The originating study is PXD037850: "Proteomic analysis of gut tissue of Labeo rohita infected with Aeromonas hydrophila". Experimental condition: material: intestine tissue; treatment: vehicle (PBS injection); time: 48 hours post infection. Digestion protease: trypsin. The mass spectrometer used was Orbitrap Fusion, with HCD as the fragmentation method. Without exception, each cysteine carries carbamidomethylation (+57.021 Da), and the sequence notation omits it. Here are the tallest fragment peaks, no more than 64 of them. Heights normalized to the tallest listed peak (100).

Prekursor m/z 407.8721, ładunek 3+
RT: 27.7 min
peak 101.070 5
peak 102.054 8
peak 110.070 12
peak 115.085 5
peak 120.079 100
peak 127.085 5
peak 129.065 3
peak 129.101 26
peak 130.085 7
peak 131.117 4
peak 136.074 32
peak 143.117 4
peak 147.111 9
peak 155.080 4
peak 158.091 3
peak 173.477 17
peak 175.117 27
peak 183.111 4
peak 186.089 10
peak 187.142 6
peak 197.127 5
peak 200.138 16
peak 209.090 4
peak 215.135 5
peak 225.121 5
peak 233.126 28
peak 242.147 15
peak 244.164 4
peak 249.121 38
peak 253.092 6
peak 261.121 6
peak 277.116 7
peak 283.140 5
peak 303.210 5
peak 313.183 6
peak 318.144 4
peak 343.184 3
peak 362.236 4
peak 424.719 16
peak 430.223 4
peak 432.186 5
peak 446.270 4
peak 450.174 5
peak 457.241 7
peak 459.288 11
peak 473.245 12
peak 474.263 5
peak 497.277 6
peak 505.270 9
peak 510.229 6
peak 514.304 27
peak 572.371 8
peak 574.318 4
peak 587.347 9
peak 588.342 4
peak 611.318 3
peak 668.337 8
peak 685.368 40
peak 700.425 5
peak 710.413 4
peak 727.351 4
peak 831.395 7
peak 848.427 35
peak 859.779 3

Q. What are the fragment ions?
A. 102.054 (imm(E)); 120.079 (imm(F)); 136.074 (imm(Y)); 158.091 (y1-17); 175.117 (y1); 233.126 (int PY-28); 249.121 (a2); 261.121 (int PY); 277.116 (b2); 303.210 (y2); 318.144 (int PYG); 343.184 (y6^2); 424.719 (y7^2); 432.186 (int PYGN); 473.245 (y8^2); 497.277 (y4-17); 514.304 (y4); 611.318 (y5-17); 668.337 (y6-17); 685.368 (y6); 831.395 (y7-17); 848.427 (y7)

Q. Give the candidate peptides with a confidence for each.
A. FEPYGNPNKR
Est. probability: 0.99

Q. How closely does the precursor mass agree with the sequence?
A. Against the calculated m/z of 407.8719, the error is +0.5 ppm.

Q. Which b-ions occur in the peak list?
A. b2.